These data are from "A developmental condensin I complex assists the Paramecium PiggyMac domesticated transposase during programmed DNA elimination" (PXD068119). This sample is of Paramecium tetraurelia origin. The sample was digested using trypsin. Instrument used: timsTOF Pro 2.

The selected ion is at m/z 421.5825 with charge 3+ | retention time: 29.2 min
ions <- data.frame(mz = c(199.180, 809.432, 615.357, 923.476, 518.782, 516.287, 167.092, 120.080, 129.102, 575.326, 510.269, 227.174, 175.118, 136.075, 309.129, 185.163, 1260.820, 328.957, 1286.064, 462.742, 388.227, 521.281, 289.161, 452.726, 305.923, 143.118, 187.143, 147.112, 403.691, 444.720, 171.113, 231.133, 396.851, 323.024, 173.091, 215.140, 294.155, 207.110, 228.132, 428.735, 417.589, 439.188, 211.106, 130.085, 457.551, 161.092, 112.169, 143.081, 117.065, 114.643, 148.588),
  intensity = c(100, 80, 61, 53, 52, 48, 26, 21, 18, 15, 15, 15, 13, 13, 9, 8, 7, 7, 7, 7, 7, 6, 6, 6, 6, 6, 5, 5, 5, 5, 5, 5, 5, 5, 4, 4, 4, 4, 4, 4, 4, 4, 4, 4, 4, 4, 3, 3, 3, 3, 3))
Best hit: LIINH(+57.02)VQVNR
Confidence: 90%
Elemental formula: C55H95N19O15 | Calculated monoisotopic mass: 1261.7255 Da | Mass error: +0.1 ppm | Share of listed intensity explained: 68% | Backbone bonds with an ion: 9 of 9 | Residues whose order the peaks leave open: none
Fragment assignments:
- y1, 175.118
- a2, 199.180
- b2, 227.174
- IN internal, 228.132
- y2, 289.161
- H(+57.02)V internal, 294.155
- NH(+57.02) internal, 309.129
- y3, 388.227
- y8-NH3 2+, 510.269
- y4, 516.287
- y8 2+, 518.782
- INH(+57.02)V internal, 521.281
- y9 2+, 575.326
- y5, 615.357
- y6, 809.432
- y7, 923.476